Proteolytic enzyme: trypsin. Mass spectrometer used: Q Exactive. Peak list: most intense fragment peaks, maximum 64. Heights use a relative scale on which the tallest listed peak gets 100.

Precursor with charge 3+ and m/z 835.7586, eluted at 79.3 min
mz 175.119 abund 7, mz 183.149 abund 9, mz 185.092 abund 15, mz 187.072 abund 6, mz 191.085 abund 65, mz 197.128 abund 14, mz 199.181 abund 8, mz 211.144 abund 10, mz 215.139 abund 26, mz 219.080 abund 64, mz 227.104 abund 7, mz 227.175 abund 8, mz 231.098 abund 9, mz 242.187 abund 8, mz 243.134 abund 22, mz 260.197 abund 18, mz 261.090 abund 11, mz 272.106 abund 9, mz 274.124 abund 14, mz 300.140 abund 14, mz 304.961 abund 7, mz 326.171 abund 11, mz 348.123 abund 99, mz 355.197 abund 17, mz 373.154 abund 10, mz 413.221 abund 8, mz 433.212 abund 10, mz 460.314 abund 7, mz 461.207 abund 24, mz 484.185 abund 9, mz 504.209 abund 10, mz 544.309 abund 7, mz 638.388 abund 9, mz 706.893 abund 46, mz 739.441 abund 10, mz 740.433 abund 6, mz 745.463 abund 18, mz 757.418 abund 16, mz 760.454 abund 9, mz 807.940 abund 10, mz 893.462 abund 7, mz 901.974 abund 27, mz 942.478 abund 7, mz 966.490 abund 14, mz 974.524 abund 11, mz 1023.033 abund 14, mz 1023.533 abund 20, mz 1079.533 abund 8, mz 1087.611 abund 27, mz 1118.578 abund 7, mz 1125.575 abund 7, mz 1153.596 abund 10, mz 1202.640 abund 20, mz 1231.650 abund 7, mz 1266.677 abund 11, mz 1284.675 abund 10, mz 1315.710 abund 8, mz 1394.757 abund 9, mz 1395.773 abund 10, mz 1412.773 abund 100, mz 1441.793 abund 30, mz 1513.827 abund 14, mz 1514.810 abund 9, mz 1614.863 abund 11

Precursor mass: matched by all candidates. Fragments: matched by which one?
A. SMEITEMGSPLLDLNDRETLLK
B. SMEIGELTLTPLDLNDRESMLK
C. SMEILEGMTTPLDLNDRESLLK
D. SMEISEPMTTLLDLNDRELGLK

C
Match counts for b and y ions: 5 for A, 5 for B, 20 for C and 5 for D.

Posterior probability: 0.99
Marked peaks:
mz,ion
183.149,PL-CO internal
187.072,EG internal
191.085,a2
199.181,IL-CO internal
211.144,PL internal
215.139,EI-CO internal
219.080,b2
227.175,IL internal
242.187,y2-H2O
243.134,EI internal
260.197,y2
261.090,ME internal
326.171,PLD internal
348.123,b3
433.212,a4
460.314,y4
461.207,b4
544.309,y9(2+)
706.893,y12(2+)
745.463,y6
757.418,y13(2+)
807.940,y14(2+)
893.462,y16-NH3(2+)
901.974,y16(2+)
966.490,y17(2+)
974.524,y8
1023.033,y18(2+)
1023.533,y18(2+) isotope
1087.611,y9
1202.640,y10
1315.710,y11
1394.757,y12-H2O
1412.773,y12
1513.827,y13
1614.863,y14